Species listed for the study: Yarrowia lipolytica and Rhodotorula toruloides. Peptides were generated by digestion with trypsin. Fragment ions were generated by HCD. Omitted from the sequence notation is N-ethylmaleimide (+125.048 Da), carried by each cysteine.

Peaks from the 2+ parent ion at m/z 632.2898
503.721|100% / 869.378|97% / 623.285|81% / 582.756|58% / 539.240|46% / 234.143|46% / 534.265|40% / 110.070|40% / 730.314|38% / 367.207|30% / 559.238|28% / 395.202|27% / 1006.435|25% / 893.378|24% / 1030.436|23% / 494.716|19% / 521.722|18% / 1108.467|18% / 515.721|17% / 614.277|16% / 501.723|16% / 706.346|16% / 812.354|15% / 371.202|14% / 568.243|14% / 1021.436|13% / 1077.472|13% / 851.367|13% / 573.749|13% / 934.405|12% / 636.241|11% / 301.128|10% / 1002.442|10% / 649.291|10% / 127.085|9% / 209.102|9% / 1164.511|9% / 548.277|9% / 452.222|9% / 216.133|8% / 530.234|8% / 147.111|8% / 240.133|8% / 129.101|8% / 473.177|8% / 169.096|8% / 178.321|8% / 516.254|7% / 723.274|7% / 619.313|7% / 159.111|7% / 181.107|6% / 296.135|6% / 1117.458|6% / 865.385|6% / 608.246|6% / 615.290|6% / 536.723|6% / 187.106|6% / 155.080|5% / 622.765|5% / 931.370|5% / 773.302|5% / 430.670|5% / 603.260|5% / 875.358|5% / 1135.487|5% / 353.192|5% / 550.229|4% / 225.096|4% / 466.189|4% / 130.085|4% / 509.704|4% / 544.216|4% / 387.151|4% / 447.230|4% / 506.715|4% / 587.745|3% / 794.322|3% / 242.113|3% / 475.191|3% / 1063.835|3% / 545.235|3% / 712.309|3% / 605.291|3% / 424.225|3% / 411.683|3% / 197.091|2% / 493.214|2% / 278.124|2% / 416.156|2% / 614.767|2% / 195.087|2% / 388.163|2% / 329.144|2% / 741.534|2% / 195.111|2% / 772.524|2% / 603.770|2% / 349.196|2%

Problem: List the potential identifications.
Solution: VSAHGYDYHSK
Estimated probability: 0.99
Other candidates: -

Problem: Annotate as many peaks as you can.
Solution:
m/z 147.111: y1
m/z 234.143: y2
m/z 371.202: y3
m/z 534.265: y4
m/z 649.291: y5
m/z 812.354: y6
m/z 869.378: y7
m/z 1006.435: y8
m/z 503.721: y8++
m/z 1077.472: y9
m/z 539.240: y9++
m/z 1164.511: y10
m/z 582.756: y10++
m/z 187.106: b2
m/z 395.202: b4
m/z 452.222: b5
m/z 615.290: b6
m/z 730.314: b7
m/z 893.378: b8
m/z 1030.436: b9
m/z 515.721: b9++
m/z 1117.458: b10
m/z 559.238: b10++
m/z 129.101: y1-H2O
m/z 130.085: y1-NH3
m/z 216.133: y2-H2O
m/z 353.192: y3-H2O
m/z 516.254: y4-H2O
m/z 851.367: y7-H2O
m/z 494.716: y8-H2O++
m/z 530.234: y9-H2O++
m/z 573.749: y10-H2O++
m/z 169.096: b2-H2O
m/z 240.133: b3-H2O
m/z 712.309: b7-H2O
m/z 875.358: b8-H2O
m/z 506.715: b9-H2O++
m/z 550.229: b10-H2O++
m/z 159.111: a2
m/z 367.207: a4
m/z 865.385: a8
m/z 1002.442: a9
m/z 623.285: p-H2O++
m/z 181.107: internal AH-CO
m/z 195.087: internal HG
m/z 209.102: internal AH
m/z 225.096: internal HS
m/z 278.124: internal SAH-H2O
m/z 296.135: internal SAH
m/z 301.128: internal YH
m/z 388.163: internal YHS
m/z 416.156: internal DYH
m/z 473.177: internal HGYD
m/z 110.070: imm(H)

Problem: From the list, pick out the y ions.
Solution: y1, y2, y3, y4, y5, y6, y7, y8, y9 and y10.

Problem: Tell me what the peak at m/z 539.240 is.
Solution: mz=539.240; ion=y9++; description=the last 9 residues (AHGYDYHSK), charge 2+

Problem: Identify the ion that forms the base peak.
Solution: The signal at m/z 503.721 corresponds to y8++, namely the last 8 residues (HGYDYHSK), charge 2+.

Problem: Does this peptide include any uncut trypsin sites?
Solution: No.